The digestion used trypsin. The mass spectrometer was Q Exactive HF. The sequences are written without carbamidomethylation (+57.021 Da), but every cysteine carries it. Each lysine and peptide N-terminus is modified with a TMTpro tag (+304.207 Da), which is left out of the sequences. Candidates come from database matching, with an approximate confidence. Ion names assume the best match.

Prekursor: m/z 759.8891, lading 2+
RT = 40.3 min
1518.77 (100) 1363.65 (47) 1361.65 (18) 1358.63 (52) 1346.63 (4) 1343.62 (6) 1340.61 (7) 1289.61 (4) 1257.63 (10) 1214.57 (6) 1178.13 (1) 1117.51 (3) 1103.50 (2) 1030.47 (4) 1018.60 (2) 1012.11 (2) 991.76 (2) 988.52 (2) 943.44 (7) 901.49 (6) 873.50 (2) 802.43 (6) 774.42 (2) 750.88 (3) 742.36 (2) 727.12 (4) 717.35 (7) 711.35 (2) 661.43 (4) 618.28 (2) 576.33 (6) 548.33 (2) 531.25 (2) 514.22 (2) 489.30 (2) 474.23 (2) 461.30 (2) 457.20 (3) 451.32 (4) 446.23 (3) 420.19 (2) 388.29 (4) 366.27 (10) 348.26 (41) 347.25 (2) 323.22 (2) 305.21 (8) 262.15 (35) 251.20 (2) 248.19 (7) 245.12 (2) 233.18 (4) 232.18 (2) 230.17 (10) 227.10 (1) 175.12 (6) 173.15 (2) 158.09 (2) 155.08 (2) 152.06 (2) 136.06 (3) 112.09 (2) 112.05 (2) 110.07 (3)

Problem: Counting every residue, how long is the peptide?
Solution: Residue count: 12.

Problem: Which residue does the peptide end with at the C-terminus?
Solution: Residue: arginine (R).

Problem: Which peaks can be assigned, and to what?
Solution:
175.12 y1
262.15 y2
474.23 y4
531.25 y5
618.28 y6
717.35 y7
943.44 y9
1030.47 y10
1117.51 y11
489.30 b2
576.33 b3
802.43 b5
901.49 b6
988.52 b7
1257.63 b10
158.09 y1-17
245.12 y2-17
457.20 y4-17
514.22 y5-17
461.30 a2
548.33 a3
873.50 a6
750.88 precursor-18^2
1518.77 precursor
112.09 Imm-R-17
305.21 cleaved tag

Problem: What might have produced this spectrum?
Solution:
* PSSPEVSGPDSR | 0.99

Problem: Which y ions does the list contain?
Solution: y1, y2, y4, y5, y6, y7, y9, y10 and y11.

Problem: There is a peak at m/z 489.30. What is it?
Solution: m/z: 489.30 | Ion: b2 | Description: the first 2 residues (PS), charge 1+